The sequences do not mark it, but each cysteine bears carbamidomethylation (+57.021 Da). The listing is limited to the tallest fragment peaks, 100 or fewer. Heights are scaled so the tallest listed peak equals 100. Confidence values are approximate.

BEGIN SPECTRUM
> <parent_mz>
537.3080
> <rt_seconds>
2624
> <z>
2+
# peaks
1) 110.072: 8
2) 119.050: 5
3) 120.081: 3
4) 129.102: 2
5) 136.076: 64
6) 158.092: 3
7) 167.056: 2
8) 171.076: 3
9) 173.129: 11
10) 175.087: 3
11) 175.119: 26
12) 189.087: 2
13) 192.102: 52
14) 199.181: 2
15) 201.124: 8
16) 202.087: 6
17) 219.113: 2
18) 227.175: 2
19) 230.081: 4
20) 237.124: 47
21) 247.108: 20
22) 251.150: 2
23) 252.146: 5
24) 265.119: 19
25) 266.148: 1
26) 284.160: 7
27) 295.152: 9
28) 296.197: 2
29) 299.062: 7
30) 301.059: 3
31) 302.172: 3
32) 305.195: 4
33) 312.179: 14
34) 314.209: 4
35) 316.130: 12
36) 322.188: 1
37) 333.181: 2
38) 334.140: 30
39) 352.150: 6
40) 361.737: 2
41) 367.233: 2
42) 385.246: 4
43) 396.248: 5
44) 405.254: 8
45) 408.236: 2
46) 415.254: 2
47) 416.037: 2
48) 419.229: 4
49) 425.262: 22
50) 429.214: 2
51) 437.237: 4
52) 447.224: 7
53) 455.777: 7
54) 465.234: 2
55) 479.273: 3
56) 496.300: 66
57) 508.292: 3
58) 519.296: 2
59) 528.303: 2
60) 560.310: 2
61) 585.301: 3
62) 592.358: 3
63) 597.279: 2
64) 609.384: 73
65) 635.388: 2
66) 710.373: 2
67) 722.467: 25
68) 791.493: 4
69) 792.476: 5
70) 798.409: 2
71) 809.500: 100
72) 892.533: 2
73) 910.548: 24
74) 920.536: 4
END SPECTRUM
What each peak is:
* 175.119 = y(1)
* 312.179 = y(2)
* 425.262 = y(3)
* 496.300 = y(4)
* 609.384 = y(5)
* 305.195 = y(5) 2+
* 722.467 = y(6)
* 361.737 = y(6) 2+
* 809.500 = y(7)
* 405.254 = y(7) 2+
* 910.548 = y(8)
* 455.777 = y(8) 2+
* 265.119 = b(2)
* 352.150 = b(3)
* 465.234 = b(4)
* 158.092 = y(1)-NH3
* 295.152 = y(2)-NH3
* 408.236 = y(3)-NH3
* 479.273 = y(4)-NH3
* 592.358 = y(5)-NH3
* 791.493 = y(7)-H2O
* 792.476 = y(7)-NH3
* 396.248 = y(7)-H2O 2+
* 892.533 = y(8)-H2O
* 247.108 = b(2)-H2O
* 334.140 = b(3)-H2O
* 447.224 = b(4)-H2O
* 560.310 = b(5)-H2O
* 237.124 = a(2)
* 437.237 = a(4)
* 528.303 = precursor-H2O 2+
* 171.076 = internal TS-H2O
* 173.129 = internal SL-CO
* 189.087 = internal TS
* 199.181 = internal LL-CO
* 201.124 = internal SL
* 227.175 = internal LL
* 251.150 = internal IH
* 284.160 = internal TSL-H2O
* 296.197 = internal SLL-H2O
* 302.172 = internal TSL
* 314.209 = internal SLL
* 322.188 = internal AIH
* 385.246 = internal SLLA
* 415.254 = internal TSLL
* 110.072 = imm(H)
* 136.076 = imm(Y)
Matches:
1) YTSLLAIHR - 99%
Mods: none
Formula: C49H80N14O13
Explained intensity: 83%
Precursor neutral mass: 1072.601 Da
Residues whose order the peaks leave open: none

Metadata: Taxon: Homo sapiens. The experiment used HCD for fragmentation.